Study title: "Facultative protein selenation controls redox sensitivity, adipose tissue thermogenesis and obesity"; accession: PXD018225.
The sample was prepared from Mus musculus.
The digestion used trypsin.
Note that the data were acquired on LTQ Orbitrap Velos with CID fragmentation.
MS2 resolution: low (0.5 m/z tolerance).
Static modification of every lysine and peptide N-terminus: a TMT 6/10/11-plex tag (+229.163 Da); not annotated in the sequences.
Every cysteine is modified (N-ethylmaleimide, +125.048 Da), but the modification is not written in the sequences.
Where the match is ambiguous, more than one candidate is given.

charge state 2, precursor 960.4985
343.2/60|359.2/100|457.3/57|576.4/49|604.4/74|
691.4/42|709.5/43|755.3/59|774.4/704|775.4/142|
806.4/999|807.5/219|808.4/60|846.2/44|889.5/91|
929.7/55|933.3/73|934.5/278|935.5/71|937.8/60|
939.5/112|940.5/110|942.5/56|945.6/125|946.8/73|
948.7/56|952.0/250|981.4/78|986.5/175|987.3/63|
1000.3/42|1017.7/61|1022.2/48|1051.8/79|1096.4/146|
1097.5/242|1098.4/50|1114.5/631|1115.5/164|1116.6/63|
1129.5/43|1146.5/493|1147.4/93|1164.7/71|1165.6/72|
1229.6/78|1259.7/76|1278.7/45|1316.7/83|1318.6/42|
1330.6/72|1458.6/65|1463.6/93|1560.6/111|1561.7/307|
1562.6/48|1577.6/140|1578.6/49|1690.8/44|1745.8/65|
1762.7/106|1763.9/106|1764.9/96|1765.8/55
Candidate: LNFSDQPDLAQWTR
Reliability: 0.99
PTMs: only the fixed ones | Elemental formula: C83[13C]4H131N22[15N]O26 | Calculated monoisotopic mass: 1918.9740 Da | Matched intensity: 68% | Cleavages seen: 12 of 13 | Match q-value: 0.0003 | Species: Mus musculus | Precursor neutral mass: 1918.982 Da
Ion assignments: 343.2 b1, 457.3 b2, 576.4 a3, 604.4 b3, 691.4 b4, 774.4 y6, 775.4 y6 M+1, 806.4 b5, 807.5 b5 M+1, 889.5 y7, 934.5 b6, 935.5 b6 M+1, 986.5 y8, 987.3 y8 M+1, 1096.4 y9-18, 1097.5 y9-17, 1098.4 y9-17 M+1, 1114.5 y9, 1115.5 y9 M+1, 1129.5 b8-17, 1146.5 b8, 1147.4 b8 M+1, 1229.6 y10, 1259.7 b9, 1316.7 y11, 1330.6 b10, 1458.6 b11, 1463.6 y12, 1560.6 y13-17, 1577.6 y13, 1578.6 y13 M+1, 1745.8 b13